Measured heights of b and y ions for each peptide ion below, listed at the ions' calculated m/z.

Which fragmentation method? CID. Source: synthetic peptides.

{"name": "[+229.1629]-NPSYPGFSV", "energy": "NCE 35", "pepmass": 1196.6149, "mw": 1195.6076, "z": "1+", "peakList": [[344.213, 8, "b1"], [441.266, 4, "b2"], [506.261, 19, "y5"], [528.298, 23, "b3"], [669.324, 6, "y6"], [691.361, 100, "b4"], [788.414, 2, "b5"], [845.435, 8, "b6"], [853.409, 26, "y8"], [992.504, 31, "b7"], [1079.536, 19, "b8"]]}

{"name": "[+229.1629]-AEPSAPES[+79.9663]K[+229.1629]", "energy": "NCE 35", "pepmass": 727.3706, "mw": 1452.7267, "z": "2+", "peakList": [[301.207, 15, "b1"], [376.276, 45, "y1"], [385.188, 4, "y4(2+)"], [430.250, 100, "b2"], [464.223, 2, "y6(2+)"], [527.303, 6, "b3"], [543.274, 10, "y2"], [577.271, 6, "y8(2+)"], [614.335, 16, "b4"], [672.317, 19, "y3"], [685.372, 57, "b5"], [769.369, 25, "y4"], [782.425, 4, "b6"], [840.407, 5, "y5"], [911.467, 17, "b7"], [927.439, 26, "y6"], [1024.491, 48, "y7"], [1078.466, 4, "b8"]]}

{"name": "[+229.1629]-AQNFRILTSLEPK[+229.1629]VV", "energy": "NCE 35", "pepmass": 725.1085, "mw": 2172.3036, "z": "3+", "peakList": [[287.710, 1, "y3(2+)"], [301.207, 3, "b1"], [336.236, 2, "y4(2+)"], [400.758, 1, "y5(2+)"], [423.743, 16, "b5(2+)"], [429.266, 2, "b2"], [457.300, 2, "y6(2+)"], [480.285, 4, "b6(2+)"], [500.816, 1, "y7(2+)"], [536.827, 8, "b7(2+)"], [543.309, 8, "b3"], [574.413, 3, "y3"], [587.351, 5, "b8(2+)"], [630.867, 19, "b9(2+)"], [664.424, 2, "y10(2+)"], [671.465, 93, "y4"], [687.409, 29, "b10(2+)"], [690.377, 5, "b4"], [742.474, 2, "y11(2+)"], [751.930, 100, "b11(2+)"], [800.508, 14, "y5"], [816.008, 2, "y12(2+)"], [846.478, 1, "b5"], [873.030, 4, "y13(2+)"], [913.592, 6, "y6"], [937.059, 15, "y14(2+)"], [959.562, 3, "b6"], [979.085, 2, "b13(2+)"], [1000.624, 23, "y7"], [1072.646, 3, "b7"], [1101.672, 8, "y8"], [1173.694, 2, "b8"], [1214.756, 4, "y9"], [1260.726, 1, "b9"], [1327.840, 3, "y10"], [1373.810, 3, "b10"], [1502.853, 12, "b11"]]}

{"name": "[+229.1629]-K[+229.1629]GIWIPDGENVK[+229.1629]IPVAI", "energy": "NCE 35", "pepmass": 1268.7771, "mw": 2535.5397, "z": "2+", "peakList": [[587.428, 7, "b1"], [634.892, 1, "y10(2+)"], [644.450, 4, "b2"], [727.924, 1, "b9(2+)"], [757.534, 18, "b3"], [784.945, 1, "b10(2+)"], [834.480, 1, "b11(2+)"], [869.602, 5, "y6"], [943.613, 23, "b4"], [968.671, 3, "y7"], [1013.109, 100, "b12(2+)"], [1056.697, 53, "b5"], [1069.651, 98, "b13(2+)"], [1082.714, 16, "y8"], [1118.177, 4, "b14(2+)"], [1153.750, 9, "b6"], [1167.711, 30, "b15(2+)"], [1203.230, 13, "b16(2+)"], [1211.756, 4, "y9"], [1268.777, 3, "y10"], [1454.841, 5, "b9"], [1480.857, 19, "y12"], [1568.884, 2, "b10"], [1593.941, 4, "y13"], [1667.952, 5, "b11"], [1780.021, 3, "y14"], [1950.126, 2, "y16"]]}

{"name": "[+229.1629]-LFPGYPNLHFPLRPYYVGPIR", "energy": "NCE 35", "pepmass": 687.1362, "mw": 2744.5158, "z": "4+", "peakList": [[343.254, 5, "b1"], [434.240, 1, "y7(2+)"], [442.277, 2, "y4"], [490.323, 14, "b2"], [493.282, 3, "y12(3+)"], [538.968, 12, "y13(3+)"], [541.346, 3, "y5"], [560.817, 2, "y9(2+)"], [576.663, 3, "y14(3+)"], [594.673, 4, "b13(3+)"], [614.677, 2, "y15(3+)"], [617.359, 2, "y10(2+)"], [627.024, 7, "b14(3+)"], [634.853, 15, "b9(2+)"], [644.397, 28, "b4"], [647.028, 100, "y16(3+)"], [665.885, 83, "y11(2+)"], [701.383, 4, "y17(3+)"], [704.409, 2, "y6"], [708.387, 9, "b10(2+)"], [720.390, 2, "y18(3+)"], [735.733, 3, "b16(3+)"], [739.419, 82, "y12(2+)"], [752.741, 8, "y19(3+)"], [756.914, 2, "b11(2+)"], [768.756, 2, "b17(3+)"], [787.763, 7, "b18(3+)"], [801.764, 7, "y20(3+)"], [807.460, 94, "b5"], [813.456, 4, "b12(2+)"], [820.114, 1, "b19(3+)"], [857.809, 6, "b20(3+)"], [864.491, 16, "y14(2+)"], [891.506, 1, "b13(2+)"], [904.513, 1, "b6"], [921.512, 17, "y15(2+)"], [964.525, 7, "y8"], [970.039, 49, "y16(2+)"], [1018.556, 12, "b7"], [1051.570, 1, "y17(2+)"], [1080.081, 2, "y18(2+)"], [1103.096, 3, "b16(2+)"], [1128.607, 3, "y19(2+)"], [1131.640, 13, "b8"], [1181.141, 1, "b18(2+)"]]}

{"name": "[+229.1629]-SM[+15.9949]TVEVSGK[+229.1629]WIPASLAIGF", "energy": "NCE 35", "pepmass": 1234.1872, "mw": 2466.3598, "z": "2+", "peakList": [[407.229, 1, "y4"], [464.238, 2, "b2"], [565.285, 1, "b3"], [664.354, 3, "b4"], [697.392, 1, "b9(2+)"], [716.432, 2, "y11(2+)"], [775.435, 27, "y8"], [788.458, 5, "y13(2+)"], [790.431, 15, "b10(2+)"], [793.396, 6, "b5"], [846.973, 64, "b11(2+)"], [888.519, 10, "y9"], [892.465, 13, "b6"], [895.500, 2, "b12(2+)"], [902.514, 1, "y15(2+)"], [931.018, 13, "b13(2+)"], [974.534, 23, "b14(2+)"], [979.497, 7, "b7"], [1002.572, 4, "y17(2+)"], [1031.076, 27, "b15(2+)"], [1036.518, 7, "b8"], [1066.595, 100, "b16(2+)"], [1074.598, 6, "y10"], [1076.090, 8, "y18(2+)"], [1123.137, 77, "b17(2+)"], [1151.648, 25, "b18(2+)"], [1393.776, 6, "b9"], [1488.878, 6, "y12"], [1575.910, 6, "y13"], [1579.855, 11, "b10"], [1674.978, 3, "y14"], [1692.939, 43, "b11"], [1789.992, 1, "b12"], [1804.021, 3, "y15"]]}

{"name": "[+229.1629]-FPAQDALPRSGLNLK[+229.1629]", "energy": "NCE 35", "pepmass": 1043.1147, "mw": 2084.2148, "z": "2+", "peakList": [[376.276, 9, "y1"], [377.239, 25, "b1"], [474.291, 2, "b2"], [489.360, 3, "y2"], [545.328, 4, "b3"], [557.351, 2, "y8(2+)"], [603.403, 4, "y3"], [613.348, 2, "b9(2+)"], [649.411, 43, "y10(2+)"], [656.864, 1, "b10(2+)"], [673.387, 7, "b4"], [706.925, 2, "y11(2+)"], [716.487, 2, "y4"], [770.954, 2, "y12(2+)"], [773.508, 4, "y5"], [788.414, 80, "b5"], [798.938, 6, "b13(2+)"], [806.473, 2, "y13(2+)"], [854.999, 99, "y14(2+)"], [859.451, 13, "b6"], [860.540, 12, "y6"], [972.535, 23, "b7"], [1016.641, 5, "y7"], [1069.588, 1, "b8"], [1113.694, 36, "y8"], [1225.689, 5, "b9"], [1226.778, 10, "y9"], [1297.815, 100, "y10"], [1312.721, 3, "b10"], [1412.842, 12, "y11"], [1482.827, 3, "b12"], [1540.901, 4, "y12"], [1596.870, 3, "b13"], [1611.938, 4, "y13"], [1708.991, 75, "y14"], [1709.954, 51, "b14"]]}

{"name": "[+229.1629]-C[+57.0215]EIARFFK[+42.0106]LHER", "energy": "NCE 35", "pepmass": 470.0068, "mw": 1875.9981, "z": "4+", "peakList": [[175.119, 14, "y1"], [221.114, 17, "y3(2+)"], [277.656, 6, "y4(2+)"], [304.162, 31, "y2"], [340.187, 2, "y7(3+)"], [362.709, 5, "y5(2+)"], [390.201, 10, "b1"], [392.221, 3, "y8(3+)"], [415.900, 4, "y9(3+)"], [430.237, 6, "b5(2+)"], [436.243, 6, "y6(2+)"], [441.220, 81, "y3"], [441.908, 30, "b8(3+)"], [453.595, 81, "y10(3+)"], [479.602, 1, "b9(3+)"], [503.771, 4, "b6(2+)"], [509.777, 12, "y7(2+)"], [519.243, 49, "b2"], [525.289, 22, "b10(3+)"], [554.305, 41, "y4"], [568.303, 23, "b11(3+)"], [577.305, 26, "b7(2+)"], [587.828, 8, "y8(2+)"], [623.346, 40, "y9(2+)"], [632.328, 5, "b3"], [662.358, 100, "b8(2+)"], [679.888, 33, "y10(2+)"], [703.365, 1, "b4"], [718.900, 48, "b9(2+)"], [724.410, 4, "y5"], [744.410, 13, "y11(2+)"], [787.429, 2, "b10(2+)"]]}